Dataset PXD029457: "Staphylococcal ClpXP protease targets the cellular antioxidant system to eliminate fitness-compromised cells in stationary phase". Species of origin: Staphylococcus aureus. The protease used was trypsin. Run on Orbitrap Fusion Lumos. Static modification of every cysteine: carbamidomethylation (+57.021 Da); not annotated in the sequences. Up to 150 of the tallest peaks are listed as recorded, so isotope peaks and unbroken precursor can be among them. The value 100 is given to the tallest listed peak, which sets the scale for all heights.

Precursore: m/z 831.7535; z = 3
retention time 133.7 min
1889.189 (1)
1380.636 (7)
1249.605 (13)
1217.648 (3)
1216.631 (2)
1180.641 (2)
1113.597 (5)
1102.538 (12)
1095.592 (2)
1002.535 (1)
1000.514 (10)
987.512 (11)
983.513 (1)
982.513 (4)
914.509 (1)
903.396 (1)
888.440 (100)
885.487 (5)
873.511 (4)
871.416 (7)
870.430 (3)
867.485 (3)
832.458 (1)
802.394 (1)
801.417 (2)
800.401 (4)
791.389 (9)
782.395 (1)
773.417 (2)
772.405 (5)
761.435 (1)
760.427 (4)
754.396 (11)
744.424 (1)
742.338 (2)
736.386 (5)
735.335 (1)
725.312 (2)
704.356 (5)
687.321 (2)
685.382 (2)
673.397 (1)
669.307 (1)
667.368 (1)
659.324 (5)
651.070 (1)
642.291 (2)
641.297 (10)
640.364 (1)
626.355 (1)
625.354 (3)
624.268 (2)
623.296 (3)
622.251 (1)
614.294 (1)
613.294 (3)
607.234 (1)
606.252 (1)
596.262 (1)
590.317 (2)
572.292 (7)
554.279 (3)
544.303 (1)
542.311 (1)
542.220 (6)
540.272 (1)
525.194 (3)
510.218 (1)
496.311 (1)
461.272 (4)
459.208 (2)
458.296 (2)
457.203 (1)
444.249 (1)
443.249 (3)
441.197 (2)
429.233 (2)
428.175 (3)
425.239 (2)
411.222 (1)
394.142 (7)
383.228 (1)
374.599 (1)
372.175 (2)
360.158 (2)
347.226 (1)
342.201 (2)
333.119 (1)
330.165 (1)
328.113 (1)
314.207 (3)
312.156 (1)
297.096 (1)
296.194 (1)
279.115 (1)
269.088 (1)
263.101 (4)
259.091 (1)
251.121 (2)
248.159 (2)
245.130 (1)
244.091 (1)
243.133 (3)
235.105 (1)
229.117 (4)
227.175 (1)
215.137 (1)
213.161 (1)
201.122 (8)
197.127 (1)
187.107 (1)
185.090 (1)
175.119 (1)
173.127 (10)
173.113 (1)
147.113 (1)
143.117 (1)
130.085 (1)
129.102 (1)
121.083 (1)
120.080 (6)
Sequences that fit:
* SIIEESLIDIMFDVPSNENVTK | confident, 99%
Calculated monoisotopic mass: 2492.2356 Da; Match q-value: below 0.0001; Taxon: Staphylococcus aureus
Annotation: 888.440 (y8); 1249.605 (y11); 1102.538 (y10); 754.396 (b7-H2O); 987.512 (y9); 1000.514 (b9); 173.127 (a2); 791.389 (y7); 201.122 (b2); 394.142 (int(MFD)); 572.292 (b5); 1380.636 (y12); 871.416 (y8-NH3); 120.080 (imm(F)); 542.220 (int(PSNEN)); 704.356 (y6); 772.405 (b7); 1113.597 (b10); 885.487 (b8); 659.324 (b6); 982.513 (b9-H2O); 263.101 (int(FD)); 461.272 (y4); 229.117 (int(ID)); 870.430 (y8-H2O); 314.207 (b3); 443.249 (b4); 867.485 (b8-H2O); 243.133 (int(IE)); 554.279 (b5-H2O); 428.175 (int(PSNE)); 687.321 (y6-NH3); 429.233 (int(SLID)); 590.317 (y5); 248.159 (y2); 342.201 (int(LID)); 372.175 (int(IEE)); 360.158 (int(DIM)); 459.208 (int(IEES)); 425.239 (b4-H2O); 1095.592 (b10-H2O); 251.121 (int(MF-CO)); 147.113 (y1); 347.226 (y3); 245.130 (int(IM)); 235.105 (int(FD-CO)); 259.091 (int(EE)); 312.156 (int(DVP)); 279.115 (int(MF)); 296.194 (b3-H2O); 330.165 (int(ESL)); 215.137 (int(IE-CO)); 185.090 (int(PS)); 457.203 (int(NENV)); 197.127 (int(VP)); 129.102 (y1-H2O); 444.249 (b4 iso1); 244.091 (int(NE)); 983.513 (b9-H2O iso1); 227.175 (int(II)); 130.085 (y1-NH3); 121.083 (imm(F) iso1)